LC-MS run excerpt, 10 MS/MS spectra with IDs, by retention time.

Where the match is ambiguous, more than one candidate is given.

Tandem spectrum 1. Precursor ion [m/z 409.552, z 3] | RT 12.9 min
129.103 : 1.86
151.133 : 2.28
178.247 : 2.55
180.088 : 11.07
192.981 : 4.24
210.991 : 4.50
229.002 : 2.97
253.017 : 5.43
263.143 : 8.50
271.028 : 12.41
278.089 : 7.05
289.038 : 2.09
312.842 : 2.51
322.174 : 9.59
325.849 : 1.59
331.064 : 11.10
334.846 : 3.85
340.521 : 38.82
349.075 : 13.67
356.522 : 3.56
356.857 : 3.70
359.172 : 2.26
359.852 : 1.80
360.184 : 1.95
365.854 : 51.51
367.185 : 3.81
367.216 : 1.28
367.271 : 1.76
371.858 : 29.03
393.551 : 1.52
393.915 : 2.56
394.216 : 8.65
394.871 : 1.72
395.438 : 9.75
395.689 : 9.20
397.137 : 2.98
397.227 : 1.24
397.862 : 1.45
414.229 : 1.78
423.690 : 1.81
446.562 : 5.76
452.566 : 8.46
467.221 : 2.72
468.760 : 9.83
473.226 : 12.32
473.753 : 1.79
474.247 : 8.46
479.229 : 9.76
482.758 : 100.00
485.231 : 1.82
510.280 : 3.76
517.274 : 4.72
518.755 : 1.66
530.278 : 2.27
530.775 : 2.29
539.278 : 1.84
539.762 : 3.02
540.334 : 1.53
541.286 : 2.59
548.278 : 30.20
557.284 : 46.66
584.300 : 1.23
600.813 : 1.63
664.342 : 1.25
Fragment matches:
263.14: y2 +MI
414.23: b6 2+
482.76: b7 2+ +H
548.28: b8 2+ +M
473.75: b7-H2O 2+
474.25: b7-NH3 2+
539.28: b8-H2O 2+
539.76: b8-NH3 2+
Top hit: RRKEQEHMI
Reliability: 0.85
Cleavages seen: 3 of 8

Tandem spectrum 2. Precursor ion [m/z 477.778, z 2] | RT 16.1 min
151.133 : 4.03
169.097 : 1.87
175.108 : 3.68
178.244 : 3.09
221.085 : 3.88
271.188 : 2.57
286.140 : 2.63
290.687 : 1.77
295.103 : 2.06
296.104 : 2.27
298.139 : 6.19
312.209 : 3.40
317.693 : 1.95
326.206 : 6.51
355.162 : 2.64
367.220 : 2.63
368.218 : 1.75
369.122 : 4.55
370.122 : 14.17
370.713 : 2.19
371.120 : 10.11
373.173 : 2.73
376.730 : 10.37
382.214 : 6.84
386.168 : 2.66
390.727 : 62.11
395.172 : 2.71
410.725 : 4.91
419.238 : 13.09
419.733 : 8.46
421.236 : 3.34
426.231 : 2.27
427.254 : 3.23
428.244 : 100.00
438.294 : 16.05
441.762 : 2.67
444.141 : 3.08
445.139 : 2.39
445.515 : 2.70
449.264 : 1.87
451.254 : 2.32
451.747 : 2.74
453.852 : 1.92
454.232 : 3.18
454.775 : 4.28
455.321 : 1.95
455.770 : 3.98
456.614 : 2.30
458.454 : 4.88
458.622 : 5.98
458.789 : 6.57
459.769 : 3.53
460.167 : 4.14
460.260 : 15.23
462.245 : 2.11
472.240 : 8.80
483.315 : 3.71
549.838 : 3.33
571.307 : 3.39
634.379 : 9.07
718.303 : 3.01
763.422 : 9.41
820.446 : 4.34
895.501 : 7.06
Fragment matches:
175.11: y2 +GV
472.24: y5 +PAE
571.31: y6 +V
483.32: b4
290.69: b5 2+ +P
326.21: b6 2+ +A
390.73: b7 2+ +E
419.24: b8 2+ +G
286.14: y3-H2O
454.23: y5-H2O
367.22: b3-NH3
634.38: b6-NH3
317.69: b6-NH3 2+
763.42: b7-NH3
382.21: b7-NH3 2+
820.45: b8-NH3
410.73: b8-NH3 2+
455.32: a4
298.14: PAE internal
355.16: PAEG internal
Top hit: RRAVPAEGV
Reliability: 0.99
Cleavages seen: 6 of 8

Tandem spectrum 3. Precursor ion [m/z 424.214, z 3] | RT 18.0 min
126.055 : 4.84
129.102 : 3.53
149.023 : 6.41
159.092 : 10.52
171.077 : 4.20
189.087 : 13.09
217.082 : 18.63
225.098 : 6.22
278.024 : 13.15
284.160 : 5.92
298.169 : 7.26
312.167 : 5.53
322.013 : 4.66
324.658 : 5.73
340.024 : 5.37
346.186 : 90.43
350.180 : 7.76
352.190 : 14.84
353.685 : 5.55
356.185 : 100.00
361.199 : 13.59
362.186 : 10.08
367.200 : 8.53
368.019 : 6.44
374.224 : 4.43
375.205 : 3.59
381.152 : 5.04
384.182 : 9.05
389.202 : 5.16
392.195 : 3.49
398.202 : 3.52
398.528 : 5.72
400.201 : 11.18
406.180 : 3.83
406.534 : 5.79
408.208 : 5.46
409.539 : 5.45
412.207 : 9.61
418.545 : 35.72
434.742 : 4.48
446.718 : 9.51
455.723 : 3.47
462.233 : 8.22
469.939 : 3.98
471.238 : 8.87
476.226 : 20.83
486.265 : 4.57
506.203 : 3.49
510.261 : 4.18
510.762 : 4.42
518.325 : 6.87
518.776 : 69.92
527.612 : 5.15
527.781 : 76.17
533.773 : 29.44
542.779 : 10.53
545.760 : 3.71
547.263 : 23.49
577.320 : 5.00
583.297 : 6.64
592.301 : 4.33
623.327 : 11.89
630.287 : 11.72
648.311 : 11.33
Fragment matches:
361.20: y2 +RW
476.23: y3 +D
547.26: y4 +A
648.31: y5 +T
324.66: y5 2+
471.24: y7 2+ +RH
527.78: y8 2+ +I
352.19: y8 3+
592.30: y9 2+ +E
217.08: b2 +SE
486.27: b4 +IR
623.33: b5 +H
312.17: b5 2+
455.72: b8 2+ +TAD
533.77: b9 2+ +R
384.18: y6-H2O 2+
462.23: y7-H2O 2+
518.78: y8-H2O 2+
583.30: y9-H2O 2+
353.69: b6-H2O 2+
389.20: b7-H2O 2+
446.72: b8-H2O 2+
189.09: a2
159.09: immonium W
Top hit: SEIRHTADRW
Reliability: 0.99
Cleavages seen: 9 of 9

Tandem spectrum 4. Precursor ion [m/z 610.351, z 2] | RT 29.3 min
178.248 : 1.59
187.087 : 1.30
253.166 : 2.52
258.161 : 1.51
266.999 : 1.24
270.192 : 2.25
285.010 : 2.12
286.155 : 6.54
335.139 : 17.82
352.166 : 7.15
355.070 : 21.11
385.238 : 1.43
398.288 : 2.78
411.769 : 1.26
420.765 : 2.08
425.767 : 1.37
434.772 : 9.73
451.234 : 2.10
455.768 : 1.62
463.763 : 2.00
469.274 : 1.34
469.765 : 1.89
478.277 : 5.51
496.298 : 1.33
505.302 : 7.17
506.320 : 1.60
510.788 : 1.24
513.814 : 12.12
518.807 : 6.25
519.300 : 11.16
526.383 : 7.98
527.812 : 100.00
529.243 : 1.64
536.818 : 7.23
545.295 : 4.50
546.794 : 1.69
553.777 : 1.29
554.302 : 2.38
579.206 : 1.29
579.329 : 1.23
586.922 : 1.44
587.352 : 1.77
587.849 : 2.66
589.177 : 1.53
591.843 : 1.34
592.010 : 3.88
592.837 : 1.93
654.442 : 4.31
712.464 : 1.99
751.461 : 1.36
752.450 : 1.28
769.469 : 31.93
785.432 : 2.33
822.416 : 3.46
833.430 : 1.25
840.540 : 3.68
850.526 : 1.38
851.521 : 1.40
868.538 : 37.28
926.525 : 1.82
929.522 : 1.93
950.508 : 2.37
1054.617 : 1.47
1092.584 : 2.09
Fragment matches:
352.17: y2 +WF
451.23: y3 +V
822.42: y7
950.51: y8 +K
270.19: b2 +IR
398.29: b3 +K
526.38: b4 +K
654.44: b6 +GA
769.47: b7 +D
385.24: b7 2+
868.54: b8 +V
434.77: b8 2+
1054.62: b9 +W
527.81: b9 2+
545.30: y9-NH3 2+
253.17: b2-NH3
751.46: b7-H2O
850.53: b8-H2O
425.77: b8-H2O 2+
518.81: b9-H2O 2+
519.30: b9-NH3 2+
840.54: a8
258.16: VW-CO internal
286.16: VW internal
Top hit: IRKKGADVWF
Reliability: 0.99
Cleavages seen: 7 of 9

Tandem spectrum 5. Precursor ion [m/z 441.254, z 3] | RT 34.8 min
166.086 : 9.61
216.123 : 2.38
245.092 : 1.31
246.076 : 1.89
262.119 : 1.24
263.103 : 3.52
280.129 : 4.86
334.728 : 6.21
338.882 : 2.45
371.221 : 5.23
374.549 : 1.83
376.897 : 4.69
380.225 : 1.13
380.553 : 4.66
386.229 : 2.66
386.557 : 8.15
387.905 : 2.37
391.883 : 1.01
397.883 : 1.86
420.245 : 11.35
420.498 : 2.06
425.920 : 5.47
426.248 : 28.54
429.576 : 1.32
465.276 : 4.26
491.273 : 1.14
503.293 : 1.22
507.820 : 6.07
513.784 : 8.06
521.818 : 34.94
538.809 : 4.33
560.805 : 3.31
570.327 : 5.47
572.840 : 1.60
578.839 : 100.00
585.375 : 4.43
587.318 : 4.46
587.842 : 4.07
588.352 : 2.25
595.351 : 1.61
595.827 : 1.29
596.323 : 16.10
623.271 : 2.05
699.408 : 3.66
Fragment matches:
166.09: y1 +F
280.13: y2 +N
380.23: b7 2+
465.28: b9 2+ +VA
521.82: b10 2+ +I
578.84: b11 2+ +N
262.12: y2-H2O
263.10: y2-NH3
371.22: b7-H2O 2+
570.33: b11-NH3 2+
Top hit: GRFGRKGVAINF
Reliability: 0.90
Cleavages seen: 4 of 11

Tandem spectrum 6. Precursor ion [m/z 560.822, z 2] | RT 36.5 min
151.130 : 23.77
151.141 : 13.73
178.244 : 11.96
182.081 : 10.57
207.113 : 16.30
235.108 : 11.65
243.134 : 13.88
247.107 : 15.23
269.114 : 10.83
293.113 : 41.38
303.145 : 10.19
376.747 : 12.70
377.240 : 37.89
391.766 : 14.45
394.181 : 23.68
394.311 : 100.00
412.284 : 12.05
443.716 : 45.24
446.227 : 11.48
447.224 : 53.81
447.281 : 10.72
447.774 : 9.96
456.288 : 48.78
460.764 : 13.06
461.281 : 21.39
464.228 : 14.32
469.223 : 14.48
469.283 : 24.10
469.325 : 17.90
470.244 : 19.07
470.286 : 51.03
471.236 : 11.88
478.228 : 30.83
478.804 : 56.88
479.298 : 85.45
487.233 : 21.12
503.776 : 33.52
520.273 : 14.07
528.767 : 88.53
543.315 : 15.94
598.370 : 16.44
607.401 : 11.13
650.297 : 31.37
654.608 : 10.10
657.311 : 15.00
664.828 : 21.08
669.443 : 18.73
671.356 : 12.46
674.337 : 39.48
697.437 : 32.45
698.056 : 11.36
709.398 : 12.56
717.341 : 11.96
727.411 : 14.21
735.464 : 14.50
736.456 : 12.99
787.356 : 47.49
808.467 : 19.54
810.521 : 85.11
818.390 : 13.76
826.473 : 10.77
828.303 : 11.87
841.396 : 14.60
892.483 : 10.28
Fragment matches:
182.08: y1 +Y
469.33: b4
598.37: b5 +E
697.44: b6 +V
810.52: b7 +L
470.29: b8 2+ +E
293.11: y2-H2O
461.28: b8-H2O 2+
669.44: a6
Top hit: ARLKEVLEY
Reliability: 0.99
Cleavages seen: 5 of 8
Apparently also in the isolation window: AYVHM[Oxidation]VTHF/2 at m/z 560.77, with b2 235.11, y2 303.15, b4 471.24, y5 650.30, b6 717.34, y6 787.36, b7 818.39

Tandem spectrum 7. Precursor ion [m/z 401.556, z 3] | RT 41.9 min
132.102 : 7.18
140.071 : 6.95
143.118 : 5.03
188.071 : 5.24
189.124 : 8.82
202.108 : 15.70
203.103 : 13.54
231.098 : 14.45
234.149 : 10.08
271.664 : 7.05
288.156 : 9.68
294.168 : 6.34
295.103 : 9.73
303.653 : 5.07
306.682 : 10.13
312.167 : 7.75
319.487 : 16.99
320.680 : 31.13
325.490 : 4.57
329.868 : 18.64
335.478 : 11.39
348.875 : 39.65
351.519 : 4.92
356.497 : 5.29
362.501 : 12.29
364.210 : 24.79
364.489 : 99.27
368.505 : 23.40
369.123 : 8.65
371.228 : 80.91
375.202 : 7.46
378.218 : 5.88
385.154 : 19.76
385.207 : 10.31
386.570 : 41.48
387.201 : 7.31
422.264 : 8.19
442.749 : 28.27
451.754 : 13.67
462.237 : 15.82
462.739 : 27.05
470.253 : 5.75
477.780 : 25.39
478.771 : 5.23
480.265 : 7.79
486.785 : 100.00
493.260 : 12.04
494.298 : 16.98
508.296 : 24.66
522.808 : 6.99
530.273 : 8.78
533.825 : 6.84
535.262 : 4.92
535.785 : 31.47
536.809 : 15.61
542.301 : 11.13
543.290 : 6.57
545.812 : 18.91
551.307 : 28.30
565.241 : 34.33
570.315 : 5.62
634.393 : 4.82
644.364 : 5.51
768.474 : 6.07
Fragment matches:
422.26: y6 2+
486.79: y7 2+ +E
551.31: y8 2+ +E
231.10: b2 +TE
477.78: y7-H2O 2+
542.30: y8-H2O 2+
203.10: a2
Top hit: TEELQRIKW
Reliability: 0.90
Cleavages seen: 3 of 8

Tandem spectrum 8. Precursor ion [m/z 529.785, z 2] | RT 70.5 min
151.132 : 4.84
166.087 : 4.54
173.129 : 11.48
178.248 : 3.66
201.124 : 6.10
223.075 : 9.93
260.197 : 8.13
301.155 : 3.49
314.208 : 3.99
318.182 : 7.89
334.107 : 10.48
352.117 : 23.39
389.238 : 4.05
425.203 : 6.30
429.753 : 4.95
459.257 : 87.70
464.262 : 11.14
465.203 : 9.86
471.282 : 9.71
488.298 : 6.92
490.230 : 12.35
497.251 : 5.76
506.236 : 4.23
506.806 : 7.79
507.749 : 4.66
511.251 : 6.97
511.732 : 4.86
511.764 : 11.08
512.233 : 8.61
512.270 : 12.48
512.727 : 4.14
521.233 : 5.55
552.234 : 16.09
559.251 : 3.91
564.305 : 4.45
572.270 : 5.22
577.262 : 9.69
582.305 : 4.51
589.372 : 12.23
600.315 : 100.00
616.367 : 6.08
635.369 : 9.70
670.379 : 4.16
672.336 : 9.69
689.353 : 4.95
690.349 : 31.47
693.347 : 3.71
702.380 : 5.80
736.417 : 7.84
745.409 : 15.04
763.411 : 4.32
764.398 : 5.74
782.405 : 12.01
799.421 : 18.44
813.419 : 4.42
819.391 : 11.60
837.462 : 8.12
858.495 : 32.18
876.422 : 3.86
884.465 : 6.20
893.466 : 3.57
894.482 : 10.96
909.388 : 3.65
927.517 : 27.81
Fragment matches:
459.26: y5
702.38: y8 +SGV
600.32: b6
813.42: b8 +NV
884.47: b9 +A
582.31: b6-H2O
Top hit: AVWSGVNVAGV
Reliability: 0.90
Cleavages seen: 4 of 10

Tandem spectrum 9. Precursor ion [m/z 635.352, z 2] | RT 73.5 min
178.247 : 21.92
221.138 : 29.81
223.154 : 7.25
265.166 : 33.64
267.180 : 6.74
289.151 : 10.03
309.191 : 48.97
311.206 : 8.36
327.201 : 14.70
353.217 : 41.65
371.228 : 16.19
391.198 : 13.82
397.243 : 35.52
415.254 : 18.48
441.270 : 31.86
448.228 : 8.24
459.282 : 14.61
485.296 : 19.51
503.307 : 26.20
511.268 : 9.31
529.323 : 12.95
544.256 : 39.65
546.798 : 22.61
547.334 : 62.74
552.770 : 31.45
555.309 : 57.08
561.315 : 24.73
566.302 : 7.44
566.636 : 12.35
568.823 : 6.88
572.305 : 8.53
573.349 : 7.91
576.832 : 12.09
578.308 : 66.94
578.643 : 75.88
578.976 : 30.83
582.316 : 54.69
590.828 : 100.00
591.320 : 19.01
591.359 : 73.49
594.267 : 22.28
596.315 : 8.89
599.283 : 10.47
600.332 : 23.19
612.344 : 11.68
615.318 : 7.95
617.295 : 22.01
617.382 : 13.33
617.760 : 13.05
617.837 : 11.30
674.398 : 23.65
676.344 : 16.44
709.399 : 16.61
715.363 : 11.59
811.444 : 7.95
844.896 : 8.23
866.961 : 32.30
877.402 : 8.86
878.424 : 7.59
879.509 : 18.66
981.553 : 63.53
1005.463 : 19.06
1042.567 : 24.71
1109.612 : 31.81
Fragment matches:
289.15: y3 +QAA
596.32: y6 +HGL
709.40: y7 +L
879.51: y9 +GL
1042.57: y10 +Y
391.20: b3 +NLY
811.44: b7
981.55: b9 +GL
1109.61: b10 +Q
555.31: b10 2+
590.83: b11 2+ +A
546.80: b10-NH3 2+
582.32: b11-NH3 2+
Top hit: NLYGLLHGLQAA
Reliability: 0.99
Cleavages seen: 8 of 11

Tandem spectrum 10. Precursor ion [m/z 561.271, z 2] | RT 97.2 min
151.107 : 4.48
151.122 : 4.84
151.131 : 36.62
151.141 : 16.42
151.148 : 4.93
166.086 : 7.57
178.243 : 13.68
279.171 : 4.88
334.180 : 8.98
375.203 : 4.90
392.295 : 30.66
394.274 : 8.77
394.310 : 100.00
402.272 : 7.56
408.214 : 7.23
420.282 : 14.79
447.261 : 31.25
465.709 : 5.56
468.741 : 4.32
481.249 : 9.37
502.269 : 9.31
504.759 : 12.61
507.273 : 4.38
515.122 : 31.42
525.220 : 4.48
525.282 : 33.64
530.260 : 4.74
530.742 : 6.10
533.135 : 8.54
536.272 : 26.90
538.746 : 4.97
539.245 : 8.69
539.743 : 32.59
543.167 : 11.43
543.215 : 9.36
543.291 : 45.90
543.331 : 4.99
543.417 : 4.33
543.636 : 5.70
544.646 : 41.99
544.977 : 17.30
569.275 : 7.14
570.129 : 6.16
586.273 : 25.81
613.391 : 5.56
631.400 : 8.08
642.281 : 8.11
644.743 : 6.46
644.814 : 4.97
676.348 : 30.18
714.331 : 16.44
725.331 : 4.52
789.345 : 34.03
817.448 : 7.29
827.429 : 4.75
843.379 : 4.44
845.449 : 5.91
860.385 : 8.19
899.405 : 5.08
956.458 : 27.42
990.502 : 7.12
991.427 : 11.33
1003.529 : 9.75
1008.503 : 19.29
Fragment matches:
166.09: y1 +F
279.17: y2 +L
408.21: y3 +E
536.27: y4 +Q
586.27: b5
714.33: b6 +Q
843.38: b7 +E
956.46: b8 +L
Top hit: DELDIQELF
Reliability: 0.90
Cleavages seen: 4 of 8

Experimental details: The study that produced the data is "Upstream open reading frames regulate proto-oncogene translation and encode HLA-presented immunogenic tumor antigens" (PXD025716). The analysed material came from Homo sapiens. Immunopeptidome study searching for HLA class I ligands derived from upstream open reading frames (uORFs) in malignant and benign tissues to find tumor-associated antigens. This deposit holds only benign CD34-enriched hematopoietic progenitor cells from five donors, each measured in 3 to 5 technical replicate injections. Conditions of this sample: material: CD34-enriched hematopoietic progenitor cells from mobilized blood; clinical group: benign (no hematological malignancy); extract: HLA class I peptides (W6/32 immunoaffinity); method: nano-LC-MS/MS, Orbitrap Fusion Lumos, CID, positive. No protease digestion was performed before the peptides were measured. Fragmentation by CID.